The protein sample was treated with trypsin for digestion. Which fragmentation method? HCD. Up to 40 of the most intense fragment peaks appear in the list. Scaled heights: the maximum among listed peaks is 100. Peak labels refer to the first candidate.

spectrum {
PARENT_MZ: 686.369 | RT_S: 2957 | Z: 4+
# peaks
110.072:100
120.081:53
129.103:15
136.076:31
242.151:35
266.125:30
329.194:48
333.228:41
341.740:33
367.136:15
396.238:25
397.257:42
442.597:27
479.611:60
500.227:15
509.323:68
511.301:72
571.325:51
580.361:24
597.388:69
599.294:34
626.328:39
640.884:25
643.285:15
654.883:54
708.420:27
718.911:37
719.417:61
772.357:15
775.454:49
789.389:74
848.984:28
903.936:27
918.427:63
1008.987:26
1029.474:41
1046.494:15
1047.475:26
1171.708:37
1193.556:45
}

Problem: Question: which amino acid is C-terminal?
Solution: That is lysine (K).

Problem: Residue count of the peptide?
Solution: It has 22 residues.

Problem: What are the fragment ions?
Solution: {"397.257": "y(3) +HIK", "511.301": "y(4) +N", "626.328": "y(5) +D", "789.389": "y(6) +Y", "918.427": "y(7) +E", "1046.494": "y(8) +Q", "1193.556": "y(9) +F", "597.388": "b(5)", "1171.708": "b(10)", "654.883": "b(11)^2 +H", "718.911": "b(12)^2 +Q", "479.611": "b(12)^3", "775.454": "b(13)^2 +L", "848.984": "b(14)^2 +F", "129.103": "y(1)-18", "772.357": "y(6)-17", "1029.474": "y(8)-17", "580.361": "b(5)-17", "242.151": "int(QL)", "266.125": "int(HQ)", "367.136": "int(DNH)", "500.227": "int(AYHQ)", "110.072": "immonium H", "120.081": "immonium F", "136.076": "immonium Y", "719.417": "b(12)^2 iso1"}

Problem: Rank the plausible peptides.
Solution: RKLAQLQVAYHQLFQEYDNHIK, probability 99%